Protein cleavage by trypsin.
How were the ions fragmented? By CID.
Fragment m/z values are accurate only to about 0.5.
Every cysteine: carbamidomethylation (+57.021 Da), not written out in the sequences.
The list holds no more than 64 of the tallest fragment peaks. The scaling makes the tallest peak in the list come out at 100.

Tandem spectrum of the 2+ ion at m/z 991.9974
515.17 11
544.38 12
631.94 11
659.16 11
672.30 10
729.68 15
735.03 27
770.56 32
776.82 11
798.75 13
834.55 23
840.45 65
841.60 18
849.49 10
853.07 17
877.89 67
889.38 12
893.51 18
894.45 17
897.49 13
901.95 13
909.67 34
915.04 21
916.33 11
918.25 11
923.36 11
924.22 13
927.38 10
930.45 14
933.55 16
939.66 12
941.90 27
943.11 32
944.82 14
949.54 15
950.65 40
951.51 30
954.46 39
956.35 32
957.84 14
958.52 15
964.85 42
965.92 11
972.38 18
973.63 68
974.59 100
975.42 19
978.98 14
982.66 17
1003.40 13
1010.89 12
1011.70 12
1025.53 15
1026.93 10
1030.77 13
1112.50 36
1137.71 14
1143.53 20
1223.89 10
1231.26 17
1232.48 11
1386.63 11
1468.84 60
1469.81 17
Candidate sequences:
1) DISQAPSTASANPAQQQLR	99%
Modifications: none | Theoretical neutral mass: 1981.9817 Da | Precursor mass error: -0.7 ppm
Peak labels:
| m/z | ion |
|---|---|
| 515.17 | b5 |
| 544.38 | y4 |
| 672.30 | y5 |
| 735.03 | y14²⁺ |
| 770.56 | y15²⁺ |
| 834.55 | y16²⁺ |
| 840.45 | y7 |
| 841.60 | y7 isotope |
| 877.89 | y17²⁺ |
| 930.45 | a10 |
| 954.46 | y8 |
| 958.52 | b10 |
| 1025.53 | y9 |
| 1112.50 | y10 |
| 1143.53 | b12 |
| 1468.84 | y14 |
| 1469.81 | y14 isotope |